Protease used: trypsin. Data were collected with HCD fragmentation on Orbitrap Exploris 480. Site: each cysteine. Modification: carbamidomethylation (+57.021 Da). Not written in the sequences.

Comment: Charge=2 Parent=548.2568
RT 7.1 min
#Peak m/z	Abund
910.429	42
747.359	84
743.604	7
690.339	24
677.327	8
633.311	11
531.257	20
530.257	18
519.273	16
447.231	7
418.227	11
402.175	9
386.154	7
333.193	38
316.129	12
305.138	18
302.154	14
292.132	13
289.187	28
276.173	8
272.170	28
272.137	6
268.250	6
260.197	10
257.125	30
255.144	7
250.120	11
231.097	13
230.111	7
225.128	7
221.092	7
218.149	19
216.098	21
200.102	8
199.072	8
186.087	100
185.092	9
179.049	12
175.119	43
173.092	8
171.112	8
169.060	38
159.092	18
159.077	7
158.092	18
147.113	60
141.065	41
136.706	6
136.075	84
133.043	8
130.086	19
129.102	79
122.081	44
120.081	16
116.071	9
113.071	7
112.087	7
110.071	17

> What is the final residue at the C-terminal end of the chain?
Lysine [K].

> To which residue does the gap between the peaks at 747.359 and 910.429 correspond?
Subtraction gives 163.070, which matches the residue mass of tyrosine (Y) (163.063).

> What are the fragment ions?
129.10 y1-H2O, 130.09 y1-NH3, 136.08 imm Y, 147.11 y1, 158.09 a2, 169.06 b2-NH3, 186.09 b2, 216.10 internal NT, 218.15 y2, 221.09 internal YG, 231.10 internal TE, 289.19 y3, 418.23 y4, 519.27 y5, 633.31 y6, 690.34 y7, 747.36 y8, 910.43 y9

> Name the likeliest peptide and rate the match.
{"ANYGGNTEAAK": "almost certain, 99%"}

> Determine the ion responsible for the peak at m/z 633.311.
The ion y6 accounts for m/z 633.311: the last 6 residues (NTEAAK), charge 1+.

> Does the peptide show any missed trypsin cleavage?
No missed cleavages.

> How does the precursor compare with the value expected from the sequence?
A theoretical m/z of 548.2569 puts the error at -0.2 ppm.